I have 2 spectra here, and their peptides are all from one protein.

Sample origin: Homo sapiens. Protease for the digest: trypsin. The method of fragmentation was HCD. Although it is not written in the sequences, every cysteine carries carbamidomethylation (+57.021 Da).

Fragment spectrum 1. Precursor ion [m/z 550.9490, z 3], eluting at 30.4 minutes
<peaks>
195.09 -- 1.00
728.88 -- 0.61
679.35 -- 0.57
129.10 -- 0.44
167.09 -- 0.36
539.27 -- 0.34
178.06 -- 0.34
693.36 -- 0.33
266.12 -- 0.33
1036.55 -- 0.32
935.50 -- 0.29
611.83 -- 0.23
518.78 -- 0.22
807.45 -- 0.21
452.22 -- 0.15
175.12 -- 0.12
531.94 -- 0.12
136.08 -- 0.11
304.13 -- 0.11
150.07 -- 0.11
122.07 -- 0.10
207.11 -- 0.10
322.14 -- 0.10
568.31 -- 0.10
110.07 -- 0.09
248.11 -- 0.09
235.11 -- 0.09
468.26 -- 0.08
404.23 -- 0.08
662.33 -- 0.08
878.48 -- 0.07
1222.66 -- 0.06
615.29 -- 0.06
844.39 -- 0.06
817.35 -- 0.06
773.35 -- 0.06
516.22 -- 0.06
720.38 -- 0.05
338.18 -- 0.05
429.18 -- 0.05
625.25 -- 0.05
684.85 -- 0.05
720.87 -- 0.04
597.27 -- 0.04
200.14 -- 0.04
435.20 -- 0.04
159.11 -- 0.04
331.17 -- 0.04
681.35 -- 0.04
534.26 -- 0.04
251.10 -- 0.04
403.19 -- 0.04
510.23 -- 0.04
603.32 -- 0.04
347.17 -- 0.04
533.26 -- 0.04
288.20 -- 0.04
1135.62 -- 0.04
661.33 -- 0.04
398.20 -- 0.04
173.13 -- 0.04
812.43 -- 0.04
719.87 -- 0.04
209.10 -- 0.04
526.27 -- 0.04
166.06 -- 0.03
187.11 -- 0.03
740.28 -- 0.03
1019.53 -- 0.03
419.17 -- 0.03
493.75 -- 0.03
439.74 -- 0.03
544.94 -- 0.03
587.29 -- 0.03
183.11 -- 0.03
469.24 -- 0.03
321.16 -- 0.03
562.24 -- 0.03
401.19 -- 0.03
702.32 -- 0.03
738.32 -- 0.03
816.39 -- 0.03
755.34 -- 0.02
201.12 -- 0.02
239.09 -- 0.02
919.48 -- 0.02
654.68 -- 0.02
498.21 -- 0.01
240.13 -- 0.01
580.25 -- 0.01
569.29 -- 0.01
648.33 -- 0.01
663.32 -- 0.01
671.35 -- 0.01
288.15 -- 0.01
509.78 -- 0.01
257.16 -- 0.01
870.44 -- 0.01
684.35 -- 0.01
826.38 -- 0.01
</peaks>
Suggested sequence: GHAYSVTGAKQVNYR
ID confidence: 99%
Fragment ions:
y1: 175.12
y2: 338.18
y3: 452.22
y5: 679.35
y6: 807.45
y6 2+: 404.23
y7: 878.48
y7 2+: 439.74
y8: 935.50
y8 2+: 468.26
y9: 1036.55
y9 2+: 518.78
y10: 1135.62
y10 2+: 568.31
y11: 1222.66
y11 2+: 611.83
y12 2+: 693.36
y13 2+: 728.88
y14 3+: 531.94
b2: 195.09
b3: 266.12
b4: 429.18
b5: 516.22
b6: 615.29
b8: 773.35
b9: 844.39
y2-NH3: 321.16
y3-NH3: 435.20
y5-NH3: 662.33
y9-NH3: 1019.53
y9-H2O 2+: 509.78
y11-NH3 2+: 603.32
y12-NH3 2+: 684.85
y13-H2O 2+: 719.87
b3-H2O: 248.11
b5-H2O: 498.21
b6-H2O: 597.27
b8-H2O: 755.34
b9-H2O: 826.38
b13-H2O 2+: 648.33
a2: 167.09
a4: 401.19
a6: 587.29
a9: 816.39
p-H2O 3+: 544.94
internal SV-CO: 159.11
internal VT-CO: 173.13
internal VT-H2O: 183.11
internal SV: 187.11
internal AK: 200.14
internal VT: 201.12
internal AY-CO: 207.11
internal HA: 209.10
internal AY: 235.11
internal YS: 251.10
internal KQ: 257.16
internal SVT: 288.15
internal AYS-H2O: 304.13
internal AYS: 322.14
imm. H: 110.07
imm. Y: 136.08

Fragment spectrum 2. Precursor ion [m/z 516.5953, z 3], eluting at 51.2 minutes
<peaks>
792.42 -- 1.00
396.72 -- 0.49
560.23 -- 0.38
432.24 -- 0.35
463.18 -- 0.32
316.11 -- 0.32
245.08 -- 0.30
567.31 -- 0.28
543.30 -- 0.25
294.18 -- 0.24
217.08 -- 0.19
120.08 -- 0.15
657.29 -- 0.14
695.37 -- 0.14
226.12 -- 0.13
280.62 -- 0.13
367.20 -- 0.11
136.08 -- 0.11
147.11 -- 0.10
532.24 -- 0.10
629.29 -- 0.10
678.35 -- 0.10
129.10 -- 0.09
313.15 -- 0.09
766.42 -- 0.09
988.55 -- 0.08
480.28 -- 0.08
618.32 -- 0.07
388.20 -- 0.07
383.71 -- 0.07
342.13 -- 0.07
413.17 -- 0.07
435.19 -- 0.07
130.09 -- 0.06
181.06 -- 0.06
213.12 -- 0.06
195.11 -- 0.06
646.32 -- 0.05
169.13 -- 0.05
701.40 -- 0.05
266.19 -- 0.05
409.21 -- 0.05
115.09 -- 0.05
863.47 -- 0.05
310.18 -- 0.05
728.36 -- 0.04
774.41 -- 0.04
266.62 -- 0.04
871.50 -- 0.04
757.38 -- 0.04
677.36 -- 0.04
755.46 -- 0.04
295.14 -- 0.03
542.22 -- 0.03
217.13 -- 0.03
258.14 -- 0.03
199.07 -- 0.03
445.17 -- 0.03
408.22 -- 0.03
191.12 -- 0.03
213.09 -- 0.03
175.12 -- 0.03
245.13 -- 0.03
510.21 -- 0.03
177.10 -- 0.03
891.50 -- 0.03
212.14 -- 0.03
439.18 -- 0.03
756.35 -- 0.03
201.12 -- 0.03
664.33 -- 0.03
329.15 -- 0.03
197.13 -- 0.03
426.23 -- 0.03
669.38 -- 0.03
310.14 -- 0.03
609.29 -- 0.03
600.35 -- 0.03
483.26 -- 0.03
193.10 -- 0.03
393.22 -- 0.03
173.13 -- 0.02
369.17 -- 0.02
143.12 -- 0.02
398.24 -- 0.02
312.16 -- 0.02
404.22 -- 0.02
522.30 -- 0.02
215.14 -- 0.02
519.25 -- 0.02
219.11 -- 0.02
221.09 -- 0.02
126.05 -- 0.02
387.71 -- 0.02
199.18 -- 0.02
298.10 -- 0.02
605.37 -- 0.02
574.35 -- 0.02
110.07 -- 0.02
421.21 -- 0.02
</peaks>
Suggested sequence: DEAFPPVPQSLGYK
ID confidence: 99%
Fragment ions:
y1: 147.11
y2: 310.18
y3: 367.20
y4: 480.28
y5: 567.31
y6: 695.37
y7: 792.42
y7 2+: 396.72
y8: 891.50
y9: 988.55
y10 2+: 543.30
b2: 245.08
b3: 316.11
b4: 463.18
b5: 560.23
b6: 657.29
b7: 756.35
y1-H2O: 129.10
y1-NH3: 130.09
y6-H2O: 677.36
y6-NH3: 678.35
y7-H2O: 774.41
y7-H2O 2+: 387.71
y7-NH3 2+: 388.20
b3-H2O: 298.10
b4-H2O: 445.17
b5-H2O: 542.22
a2: 217.08
a4: 435.19
a5: 532.24
a6: 629.29
a7: 728.36
internal PV-CO: 169.13
internal SL-CO: 173.13
internal AF-CO: 191.12
internal GY-CO: 193.10
internal PP: 195.11
internal PV: 197.13
internal SL: 201.12
internal FP-CO: 217.13
internal AF: 219.11
internal GY: 221.09
internal PQ: 226.12
internal FP: 245.13
internal SLG: 258.14
internal PPV: 294.18
internal PQS-H2O: 295.14
internal PQS: 313.15
internal SLGY: 421.21
internal PQSL: 426.23
internal PQSLG: 483.26
internal PQSLGY: 646.32
imm. F: 120.08
imm. Y: 136.08

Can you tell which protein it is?
Calpain-1 catalytic subunit (CAPN1, P07384).

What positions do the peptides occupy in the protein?
DEAFPPVPQSLGYK (58-71), GHAYSVTGAKQVNYR (271-285).

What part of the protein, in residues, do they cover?
That is 29 of 714 residues, so 4%.